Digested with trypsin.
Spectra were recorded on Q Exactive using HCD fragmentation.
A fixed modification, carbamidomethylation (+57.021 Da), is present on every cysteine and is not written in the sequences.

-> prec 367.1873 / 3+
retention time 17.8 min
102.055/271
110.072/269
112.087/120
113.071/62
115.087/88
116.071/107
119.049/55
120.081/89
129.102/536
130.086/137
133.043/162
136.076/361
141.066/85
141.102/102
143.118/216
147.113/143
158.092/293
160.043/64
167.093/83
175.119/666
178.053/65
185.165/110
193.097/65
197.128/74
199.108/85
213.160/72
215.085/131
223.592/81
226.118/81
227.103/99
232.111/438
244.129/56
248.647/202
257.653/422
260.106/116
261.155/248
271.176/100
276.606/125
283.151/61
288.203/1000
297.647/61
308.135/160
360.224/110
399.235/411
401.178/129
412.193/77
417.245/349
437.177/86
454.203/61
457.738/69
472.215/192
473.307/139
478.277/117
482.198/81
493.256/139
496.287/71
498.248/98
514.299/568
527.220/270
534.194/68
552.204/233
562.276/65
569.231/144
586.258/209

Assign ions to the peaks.
* 175.119 = y1 +R
* 288.203 = y2 +L
* 417.245 = y3 +E
* 514.299 = y4 +P
* 257.653 = y4 2+
* 457.738 = y7 2+ +RED
* 493.256 = y8 2+ +A
* 586.258 = b5
* 271.176 = y2-NH3
* 399.235 = y3-H2O
* 496.287 = y4-H2O
* 248.647 = y4-H2O 2+
* 454.203 = b4-NH3
* 569.231 = b5-NH3
* 158.092 = a2
* 199.108 = internal PE-CO
* 227.103 = internal PE
* 401.178 = internal RED
* 472.215 = internal ARED
* 102.055 = imm(E)
* 112.087 = imm(R-NH3)

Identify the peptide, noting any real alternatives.
NAREDPELR - very high

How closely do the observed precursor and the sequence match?
The error is -1.6 ppm relative to the theoretical m/z of 367.1879.

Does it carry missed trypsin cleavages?
1, namely after R3.

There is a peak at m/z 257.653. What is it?
m/z 257.653 is labelled y4 2+, which refers to the last 4 residues (PELR), charge 2+.